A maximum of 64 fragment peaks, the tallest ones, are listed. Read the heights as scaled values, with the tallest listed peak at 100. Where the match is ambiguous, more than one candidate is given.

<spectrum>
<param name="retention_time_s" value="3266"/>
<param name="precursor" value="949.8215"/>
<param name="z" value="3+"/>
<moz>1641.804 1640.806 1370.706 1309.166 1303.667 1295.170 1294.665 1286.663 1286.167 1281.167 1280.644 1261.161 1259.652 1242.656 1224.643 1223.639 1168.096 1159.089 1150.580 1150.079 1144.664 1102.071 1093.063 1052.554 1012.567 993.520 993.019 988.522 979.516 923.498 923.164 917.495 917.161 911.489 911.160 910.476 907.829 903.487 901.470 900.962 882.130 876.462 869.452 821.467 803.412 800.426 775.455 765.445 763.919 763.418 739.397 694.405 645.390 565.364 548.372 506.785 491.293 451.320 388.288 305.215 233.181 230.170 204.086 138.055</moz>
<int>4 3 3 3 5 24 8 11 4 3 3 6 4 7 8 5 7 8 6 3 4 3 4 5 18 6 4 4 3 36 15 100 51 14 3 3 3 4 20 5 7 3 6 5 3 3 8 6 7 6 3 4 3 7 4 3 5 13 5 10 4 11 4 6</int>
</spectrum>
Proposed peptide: [+304.2071]-WGARPAS[+79.9663]PDRFAVSAEAENK[+304.2071] (0.99)
PTMs: a TMTpro tag on the N-terminus, phosphorylation on S7 and a TMTpro tag on K20
Error: +2.3 ppm
Species: Homo sapiens
Measured neutral mass: 2846.443 Da
Cleavage: one end was not made by the enzyme
Stretches of unproven order: A3-R4, P5-S7, P8-D9, R10-V13, S14-E16
Explained peaks: prec-H3PO4 3+ M+1 = 917.50; prec-H3PO4 3+ = 917.16; b7-H3PO4 = 1012.57; y1 = 451.32; whole tag = 305.22; b9-H3PO4 = 1224.64; b4 = 775.46; y2 = 565.36; y11 2+ M+1 = 763.92; y11 2+ = 763.42; y13 2+ = 869.45; y4 = 765.45; b16-H3PO4 2+ M+1 = 993.52; y18 2+ = 1150.58; y7 = 1052.55; b1 = 491.29; b16-H3PO4 2+ = 993.02; y3 = 694.41; b18-H3PO4 2+ = 1093.06; b19-H3PO4 2+ = 1150.08; b7-H3PO4 2+ = 506.79

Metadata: The sample under study is from Homo sapiens. Conditions of this sample: strain: HEC-50B; material: cells; time: 12 days culture; extract: phosphopeptides (Fe-NTA enrichment); mixed conditions: wild type and MAPK14 knockout, 2D monolayer and 3D spheroid; fraction: 1. Cleavage enzyme: trypsin. Fragment spectra were generated by HCD and measured on Orbitrap Exploris 480.